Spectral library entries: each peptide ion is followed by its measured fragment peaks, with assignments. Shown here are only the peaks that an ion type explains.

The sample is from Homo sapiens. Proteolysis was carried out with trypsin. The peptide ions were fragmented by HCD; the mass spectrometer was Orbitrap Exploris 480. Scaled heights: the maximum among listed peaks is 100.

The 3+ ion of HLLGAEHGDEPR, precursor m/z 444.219
{110.07, 100.00} immonium H
{129.11, 5.90} immonium R
{158.09, 8.65} y1-NH3
{175.12, 49.84} y1
{223.15, 24.37} a2
{251.15, 20.69} b2
{272.17, 48.09} y2
{355.66, 18.41} y6 2+
{401.21, 10.49} y3
{484.21, 10.37} y9 2+
{492.29, 6.06} b5
{573.26, 33.00} y5
{710.32, 15.34} y6
Confidence: 99%

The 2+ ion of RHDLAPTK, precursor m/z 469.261
{110.07, 52.38} immonium H
{112.09, 8.03} immonium R-NH3
{129.10, 100.00} y1-H2O
{130.09, 36.29} y1-NH3
{147.11, 50.03} y1
{230.15, 6.88} y2-H2O
{248.16, 13.75} y2
{261.64, 12.21} b4 2+
{297.16, 11.46} b5 2+
{345.21, 34.14} y3
{409.19, 32.92} b3
{522.27, 25.96} b4
{565.32, 24.77} a5
{576.29, 7.19} b5-NH3
{593.31, 92.79} b5
{763.42, 15.55} a7
{791.41, 9.24} b7
Confidence: 99%

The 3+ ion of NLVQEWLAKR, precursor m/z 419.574
{159.09, 27.71} immonium W
{175.12, 51.51} y1
{200.14, 100.00} a2
{211.11, 11.44} b2-NH3
{228.13, 31.25} b2
{240.10, 6.45} internal-QE-H2O
{244.17, 6.16} y4 2+
{258.11, 9.73} internal-QE
{303.21, 9.97} y2
{328.70, 9.68} y5-NH3 2+
{337.21, 9.05} y5 2+
{357.23, 4.77} y3-NH3
{374.25, 51.32} y3
{392.72, 5.50} y6-H2O 2+
{401.74, 5.73} y6 2+
{444.19, 5.16} internal-QEW
{456.75, 47.66} y7-H2O 2+
{457.25, 83.45} y7-NH3 2+
{465.76, 13.84} y7 2+
{487.34, 34.08} y4
{515.30, 11.11} y8 2+
{673.41, 48.07} y5
{784.45, 9.16} y6-H2O
{785.43, 6.82} y6-NH3
{802.46, 56.49} y6
{913.50, 8.45} y7-NH3
{930.51, 13.54} y7
Confidence: 99%

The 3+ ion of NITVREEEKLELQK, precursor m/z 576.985
{129.10, 45.73} y1-H2O
{130.09, 12.56} y1-NH3
{147.11, 21.62} y1
{173.13, 3.36} internal-TV-CO
{183.11, 15.64} internal-TV-H2O
{200.14, 100.00} a2
{201.12, 3.43} internal-TV
{215.14, 5.64} internal-IT
{228.13, 12.83} b2
{242.15, 4.37} internal-LQ
{243.13, 5.71} internal-LE
{257.16, 7.64} y2-H2O
{258.14, 14.01} y2-NH3
{275.17, 8.83} y2
{301.19, 7.73} a3
{388.25, 11.88} y3
{517.30, 10.91} y4
{571.31, 3.97} prec-NH3 3+
{630.38, 13.76} y5
{700.89, 8.03} y11 2+
{742.40, 6.95} y12-H2O 2+
{742.90, 15.10} y12-NH3 2+
{751.41, 72.51} y12 2+
{807.95, 7.31} y13 2+
{842.43, 3.56} b7
{971.47, 4.30} b8
Confidence: 99%

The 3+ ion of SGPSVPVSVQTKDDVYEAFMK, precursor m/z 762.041
{120.08, 34.81} immonium F
{129.10, 44.99} y1-H2O
{130.09, 14.10} y1-NH3
{136.08, 31.18} immonium Y
{145.06, 7.37} b2
{147.11, 30.44} y1
{155.08, 6.37} internal-GP
{157.10, 14.77} internal-PS-CO
{159.11, 14.61} internal-SV-CO
{167.08, 40.39} internal-PS-H2O
{169.13, 30.46} internal-VP-CO
{185.09, 27.15} internal-PS
{187.11, 10.52} internal-SV
{197.13, 22.85} internal-VP
{224.10, 14.68} b3-H2O
{242.11, 11.97} b3
{266.15, 28.69} internal-PSV-H2O
{278.15, 26.13} y2
{284.16, 34.47} internal-PSV
{311.13, 45.71} b4-H2O
{313.15, 7.91} y5 2+
{329.14, 9.87} b4
{383.23, 7.16} internal-SVPV
{410.20, 53.62} b5-H2O
{425.22, 17.47} y3
{428.22, 8.77} b5
{496.26, 20.22} y4
{511.29, 11.83} internal-PVSVQ
{625.30, 8.15} y5
{728.84, 6.75} y12-H2O 2+
{788.37, 19.41} y6
{830.89, 26.20} y14 2+
{880.43, 7.65} y15 2+
{887.44, 8.96} y7
{919.96, 13.70} y16-H2O 2+
{928.96, 100.00} y16 2+
{978.49, 6.17} y17 2+
{1002.46, 7.73} y8
{1022.01, 6.66} y18 2+
{1117.48, 21.17} y9
{1245.57, 14.97} y10
{1346.63, 23.91} y11
{1457.67, 11.90} y12-NH3
{1474.69, 11.96} y12
Confidence: 99%

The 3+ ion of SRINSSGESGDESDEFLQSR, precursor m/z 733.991
{120.08, 29.98} immonium F
{145.06, 12.57} internal-SG
{173.05, 11.38} internal-GD
{175.12, 24.38} y1
{187.07, 15.62} internal-GE
{199.07, 10.30} internal-ES-H2O
{203.06, 11.18} internal-SD
{217.08, 16.02} internal-ES
{227.11, 10.50} b2-NH3
{244.14, 11.32} b2
{245.08, 29.39} internal-DE
{256.09, 6.31} internal-SGE-H2O
{260.09, 27.49} internal-SGD
{262.15, 58.25} y2
{274.10, 6.34} internal-SGE
{302.10, 6.58} internal-GDE
{314.10, 9.24} internal-DES-H2O
{332.11, 10.39} internal-DES
{357.22, 7.16} b3
{372.20, 6.27} y3-H2O
{373.18, 13.60} y3-NH3
{389.13, 9.17} internal-ESGD
{390.21, 70.02} y3
{471.26, 23.29} b4
{486.27, 6.25} y4-NH3
{503.29, 74.90} y4
{530.30, 6.48} a5
{545.74, 8.99} b11 2+
{558.30, 19.80} b5
{617.33, 9.73} a6
{645.33, 30.00} b6
{650.36, 90.92} y5
{702.35, 35.50} b7
{761.39, 13.56} y6-H2O
{779.40, 64.99} y6
{803.40, 21.07} a8
{831.39, 100.00} b8
{890.43, 14.27} a9
{894.43, 67.19} y7
{900.41, 7.01} b9-H2O
{918.42, 25.22} b9
{947.45, 6.82} a10
{963.44, 9.44} y8-H2O
{975.45, 25.10} b10
{981.46, 90.14} y8
{1090.47, 62.60} b11
{1110.50, 22.79} y9
{1191.51, 6.60} a12
{1219.52, 21.29} b12
{1225.53, 11.61} y10
{1282.54, 14.38} y11
{1306.54, 6.81} b13
{1369.58, 9.55} y12
{1421.57, 7.82} b14
{1550.62, 9.11} b15
Confidence: 99%